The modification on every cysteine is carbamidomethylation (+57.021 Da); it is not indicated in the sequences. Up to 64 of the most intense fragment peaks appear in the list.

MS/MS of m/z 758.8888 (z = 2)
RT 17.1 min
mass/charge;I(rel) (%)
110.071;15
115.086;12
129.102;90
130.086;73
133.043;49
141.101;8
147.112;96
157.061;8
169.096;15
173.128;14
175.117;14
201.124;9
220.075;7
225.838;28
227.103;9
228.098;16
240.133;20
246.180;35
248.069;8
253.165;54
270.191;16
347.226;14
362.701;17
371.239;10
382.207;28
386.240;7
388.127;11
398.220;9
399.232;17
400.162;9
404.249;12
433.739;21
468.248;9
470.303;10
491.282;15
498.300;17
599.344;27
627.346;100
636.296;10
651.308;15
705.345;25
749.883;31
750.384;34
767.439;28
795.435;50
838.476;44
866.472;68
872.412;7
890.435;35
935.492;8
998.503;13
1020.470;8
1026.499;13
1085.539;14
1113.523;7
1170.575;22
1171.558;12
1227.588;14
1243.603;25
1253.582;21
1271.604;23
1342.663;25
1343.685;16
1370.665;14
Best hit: LREVEPAACSGTVK - 0.99
Modifications: only the fixed ones | Calculated monoisotopic mass: 1515.7715 Da | Backbone bonds with an ion: 11 of 13 | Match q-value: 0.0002 | Taxon: Homo sapiens | Observed mass: 1515.763 Da | Order not fixed by the main ion series: L1-R2, P6-A7
Assigned peaks:
* 627.346 = b5
* 147.112 = y1
* 129.102 = y1-H2O
* 130.086 = y1-NH3
* 866.472 = b8
* 253.165 = b2-NH3
* 795.435 = b7
* 133.043 = Imm-C(cam)
* 838.476 = a8
* 246.180 = y2
* 890.435 = y9
* 750.384 = prec-NH3++
* 749.883 = prec-H2O++
* 767.439 = a7
* 382.207 = b3-NH3
* 599.344 = a5
* 1243.603 = a12
* 1271.604 = b12
* 1253.582 = b12-H2O
* 433.739 = b8++
* 240.133 = int. PAA
* 498.300 = b4
* 399.232 = b3
* 270.191 = b2
* 651.308 = y6
* 169.096 = int. PA
* 491.282 = y5
* 173.128 = int. TV-CO
* 1085.539 = a10
* 347.226 = y3
* 1370.665 = b13
* 1026.499 = b9
* 998.503 = a9
* 404.249 = y4
* 371.239 = a3
* 636.296 = b12++
* 470.303 = a4
* 400.162 = int. PAAC
* 201.124 = int. TV
* 398.220 = b7++
* 227.103 = int. EP
* 248.069 = int. CS
* 141.101 = int. PA-CO
* 386.240 = y4-H2O
* 1113.523 = b10
* 220.075 = int. CS-CO

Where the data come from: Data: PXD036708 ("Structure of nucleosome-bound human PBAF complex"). The sample originates from Homo sapiens. Sample details: strain: Expi293F; material: purified recombinant PBAF complex bound to acetylated nucleosome; treatment: DSS cross-linking with ADP-BeF3. The proteins were cleaved with trypsin. The fragmentation method was HCD, and the measurements were made on Q Exactive.